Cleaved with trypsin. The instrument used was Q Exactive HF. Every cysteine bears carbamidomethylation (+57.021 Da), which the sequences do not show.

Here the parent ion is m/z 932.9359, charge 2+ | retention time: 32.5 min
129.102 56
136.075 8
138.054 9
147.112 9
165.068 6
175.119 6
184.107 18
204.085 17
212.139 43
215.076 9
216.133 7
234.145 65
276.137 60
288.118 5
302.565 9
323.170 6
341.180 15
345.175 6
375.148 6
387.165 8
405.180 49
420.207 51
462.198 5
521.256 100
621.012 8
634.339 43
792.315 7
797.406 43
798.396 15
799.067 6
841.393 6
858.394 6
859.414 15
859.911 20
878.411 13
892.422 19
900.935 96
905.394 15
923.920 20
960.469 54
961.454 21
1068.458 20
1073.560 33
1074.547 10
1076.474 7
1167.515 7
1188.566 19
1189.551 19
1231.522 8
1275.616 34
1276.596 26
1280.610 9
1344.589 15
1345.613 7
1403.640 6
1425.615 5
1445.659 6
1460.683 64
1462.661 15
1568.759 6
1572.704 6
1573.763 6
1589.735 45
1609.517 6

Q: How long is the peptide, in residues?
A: The peptide has 16 residues.

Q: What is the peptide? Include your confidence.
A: {"M(ox)KEGQSDIYYITGESK": "high, 99%"}

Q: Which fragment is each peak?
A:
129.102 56 y1-H2O
136.075 8 imm. Y
138.054 9 ?
147.112 9 y1
165.068 6 ?
175.119 6 ?
184.107 18 ?
204.085 17 ?
212.139 43 b2-CH4SO
215.076 9 ?
216.133 7 y2-H2O
234.145 65 y2
276.137 60 b2
288.118 5 int. TGE
302.565 9 ?
323.170 6 ?
341.180 15 b3-CH4SO
345.175 6 y3-H2O
375.148 6 int. TGES
387.165 8 b3-H2O
405.180 49 b3
420.207 51 y4
462.198 5 b4
521.256 100 y5
621.012 8 ?
634.339 43 y6
792.315 7 b7
797.406 43 y7
798.396 15 ?
799.067 6 ?
841.393 6 ?
858.394 6 ?
859.414 15 y15^2
859.911 20 y15^2 13C
878.411 13 ?
892.422 19 ?
900.935 96 prec-CH4SO^2
905.394 15 b8
923.920 20 prec-H2O^2
960.469 54 y8
961.454 21 ?
1068.458 20 b9
1073.560 33 y9
1074.547 10 ?
1076.474 7 ?
1167.515 7 ?
1188.566 19 y10
1189.551 19 ?
1231.522 8 b10
1275.616 34 y11
1276.596 26 ?
1280.610 9 b11-CH4SO
1344.589 15 b11
1345.613 7 ?
1403.640 6 ?
1425.615 5 ?
1445.659 6 b12
1460.683 64 y13
1462.661 15 ?
1568.759 6 ?
1572.704 6 y14-NH3
1573.763 6 ?
1589.735 45 y14
1609.517 6 ?

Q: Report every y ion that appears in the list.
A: y1, y2, y4, y5, y6, y7, y8, y9, y10, y11, y13, y14 and y15.

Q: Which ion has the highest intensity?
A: Ion y5 is the peak at m/z 521.256: the last 5 residues (TGESK), charge 1+.

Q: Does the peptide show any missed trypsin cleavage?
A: Cleavage was missed after K2, for a total of 1.